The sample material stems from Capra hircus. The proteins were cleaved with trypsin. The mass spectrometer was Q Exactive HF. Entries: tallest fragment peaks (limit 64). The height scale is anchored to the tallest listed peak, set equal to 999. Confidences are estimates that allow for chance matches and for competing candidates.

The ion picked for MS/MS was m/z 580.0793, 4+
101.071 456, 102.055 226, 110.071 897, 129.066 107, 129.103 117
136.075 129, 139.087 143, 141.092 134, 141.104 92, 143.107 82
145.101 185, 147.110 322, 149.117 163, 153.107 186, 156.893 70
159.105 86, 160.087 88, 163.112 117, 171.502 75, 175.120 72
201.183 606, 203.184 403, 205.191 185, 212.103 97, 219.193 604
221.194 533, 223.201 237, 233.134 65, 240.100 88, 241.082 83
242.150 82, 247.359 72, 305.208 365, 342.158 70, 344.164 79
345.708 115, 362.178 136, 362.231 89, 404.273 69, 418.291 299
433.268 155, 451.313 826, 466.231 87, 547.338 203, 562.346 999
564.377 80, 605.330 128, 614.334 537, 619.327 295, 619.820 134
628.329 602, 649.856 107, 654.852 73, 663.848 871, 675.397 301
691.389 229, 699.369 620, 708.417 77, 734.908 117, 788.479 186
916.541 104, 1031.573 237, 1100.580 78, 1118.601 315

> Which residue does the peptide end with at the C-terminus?
It is lysine (K).

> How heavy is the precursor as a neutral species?
(m/z − 1.00728) × 4 = 2316.288 Da.

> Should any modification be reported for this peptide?
Yes, it carries an iTRAQ 8-plex tag on the N-terminus and an iTRAQ 8-plex tag on K15.

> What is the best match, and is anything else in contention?
[+304.2054]-IEQIQDSHAAVIQEK[+304.2054] (near certain)

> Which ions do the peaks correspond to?
y1 451.313, y3 708.417, b1 418.291, b2 547.338, b3 675.397, b4 788.479, b5 916.541, b6 1031.573, b7 1118.601, b8^2 628.329, b9^2 663.848, b10^2 699.369, y2-H2O 562.346, y3-NH3 691.389, y3-H2O^2 345.708, b7-H2O 1100.580, b8-H2O^2 619.327, b8-NH3^2 619.820, b9-H2O^2 654.852, internal QI 242.150, imm(Q) 101.071, imm(E) 102.055, imm(H) 110.071

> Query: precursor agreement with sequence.
The computed m/z is 580.0797; the error is therefore -0.8 ppm.

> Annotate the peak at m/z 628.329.
m/z: 628.329 | Ion: b8^2 | Description: the first 8 residues (IEQIQDSH), charge 2+

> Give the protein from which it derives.
RB1-inducible coiled-coil protein 1 (RB1CC1, A0A452F1K3), residues 1024 to 1038.

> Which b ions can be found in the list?
b1, b2, b3, b4, b5, b6, b7, b8, b9 and b10.